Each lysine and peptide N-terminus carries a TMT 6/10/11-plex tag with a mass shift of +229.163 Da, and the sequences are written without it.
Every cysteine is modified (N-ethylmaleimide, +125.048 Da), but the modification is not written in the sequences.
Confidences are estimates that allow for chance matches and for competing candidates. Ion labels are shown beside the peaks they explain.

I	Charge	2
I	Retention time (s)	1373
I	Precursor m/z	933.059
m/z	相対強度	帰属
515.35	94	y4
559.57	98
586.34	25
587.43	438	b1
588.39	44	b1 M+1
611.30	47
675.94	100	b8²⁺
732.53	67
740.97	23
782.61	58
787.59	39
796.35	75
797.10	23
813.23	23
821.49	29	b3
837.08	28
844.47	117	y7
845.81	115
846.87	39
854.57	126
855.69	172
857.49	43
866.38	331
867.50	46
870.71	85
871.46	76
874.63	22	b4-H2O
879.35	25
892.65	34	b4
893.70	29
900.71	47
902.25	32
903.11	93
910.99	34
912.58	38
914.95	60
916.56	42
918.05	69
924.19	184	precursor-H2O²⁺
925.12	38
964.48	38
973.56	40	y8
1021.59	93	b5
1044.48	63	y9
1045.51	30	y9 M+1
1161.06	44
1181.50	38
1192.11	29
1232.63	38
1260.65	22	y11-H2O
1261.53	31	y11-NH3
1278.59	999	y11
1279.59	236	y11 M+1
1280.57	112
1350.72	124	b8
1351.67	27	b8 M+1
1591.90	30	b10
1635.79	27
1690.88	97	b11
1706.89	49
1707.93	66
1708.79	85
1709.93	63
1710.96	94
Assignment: KPHAESLELQVR
Chance of being right: 0.99
Molecular formula: C77[13C]8H143N21[15N]2O23
Theoretical neutral mass: 1864.0936 Da
Bond coverage: 7 of 11
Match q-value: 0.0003
Protein: Extended synaptotagmin-1 (Esyt1, Q3U7R1)
Position in protein: 842-853
Species: Mus musculus
Residues whose order the peaks leave open: P2-H3, S6-E8, L9-Q10

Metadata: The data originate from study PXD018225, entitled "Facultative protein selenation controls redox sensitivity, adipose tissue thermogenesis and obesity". This one is from Mus musculus. Cleavage enzyme: trypsin. For these measurements the instrument was LTQ Orbitrap Velos and fragmentation was done by CID. The fragment scans are low resolution (about ±0.5 m/z).